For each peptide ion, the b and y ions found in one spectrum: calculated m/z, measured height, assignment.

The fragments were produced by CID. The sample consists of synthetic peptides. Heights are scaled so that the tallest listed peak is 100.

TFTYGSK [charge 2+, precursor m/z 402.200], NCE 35
147.113 3 = y1
234.145 1 = y2
249.123 28 = b2
278.142 1 = y5 2+
291.166 2 = y3
350.171 2 = b3
351.676 1 = y6 2+
454.230 6 = y4
513.234 1 = b4
555.277 100 = y5
570.256 1 = b5
657.288 1 = b6
702.346 3 = y6

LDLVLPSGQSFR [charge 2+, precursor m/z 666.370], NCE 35
229.118 1 = b2
322.187 1 = y2
341.169 1 = y6 2+
342.202 10 = b3
389.696 1 = y7 2+
409.219 1 = y3
441.271 25 = b4
446.238 3 = y8 2+
495.772 1 = y9 2+
537.278 2 = y4
552.314 6 = y10 2+
554.355 38 = b5
594.299 2 = y5
609.828 1 = y11 2+
651.408 1 = b6
681.331 2 = y6
738.440 1 = b7
778.384 100 = y7
795.461 1 = b8
891.468 35 = y8
923.520 1 = b9
990.537 5 = y9
1010.552 1 = b10
1103.621 1 = y10
1157.620 1 = b11
1218.648 1 = y11

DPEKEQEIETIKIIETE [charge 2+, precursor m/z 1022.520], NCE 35
342.130 3 = b3
378.151 1 = y3
470.225 3 = b4
485.230 2 = b8 2+
491.235 3 = y4
538.298 1 = y9 2+
549.751 1 = b9 2+
599.267 4 = b5
600.275 2 = b10 2+
604.319 3 = y5
656.817 1 = b11 2+
659.361 1 = y11 2+
720.864 3 = b12 2+
723.390 1 = y12 2+
727.326 6 = b6
732.414 38 = y6
777.406 16 = b13 2+
833.949 22 = b14 2+
845.498 6 = y7
851.959 22 = y14 2+
856.368 9 = b7
898.470 29 = b15 2+
916.480 12 = y15 2+
946.546 15 = y8
948.994 9 = b16 2+
965.007 100 = y16 2+
969.452 18 = b8
1075.588 14 = y9
1098.495 13 = b9
1188.672 10 = y10
1199.543 8 = b10
1312.627 31 = b11
1317.715 5 = y11
1440.722 4 = b12
1445.773 4 = y12
1553.806 7 = b13
1574.816 5 = y13
1666.890 4 = b14
1702.911 1 = y14
1795.932 1 = b15
1831.953 1 = y15
1896.980 1 = b16

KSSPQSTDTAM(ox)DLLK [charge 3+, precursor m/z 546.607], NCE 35
187.144 1 = y3 2+
200.613 1 = b4 2+
216.134 6 = b2
260.197 13 = y2
264.642 12 = b5 2+
303.166 10 = b3
308.158 7 = b6 2+
318.175 4 = y5 2+
353.694 9 = y6 2+
358.682 4 = b7 2+
373.281 6 = y3
400.219 5 = b4
404.218 28 = y7 2+
416.196 31 = b8 2+
461.731 16 = y8 2+
466.720 40 = b9 2+
488.308 15 = y4
502.238 22 = b10 2+
512.255 17 = y9 2+
528.278 90 = b5
555.771 5 = y10 2+
575.756 9 = b11 2+
615.310 16 = b6
619.800 1 = y11 2+
633.269 4 = b12 2+
635.343 41 = y5
668.327 7 = y12 2+
689.811 24 = b13 2+
706.380 45 = y6
711.843 2 = y13 2+
716.357 12 = b7
746.353 100 = b14 2+
755.359 2 = y14 2+
807.428 39 = y7
831.384 13 = b8
922.455 27 = y8
932.432 4 = b9
1003.469 1 = b10
1023.503 3 = y9
1110.535 4 = y10
1378.615 1 = b13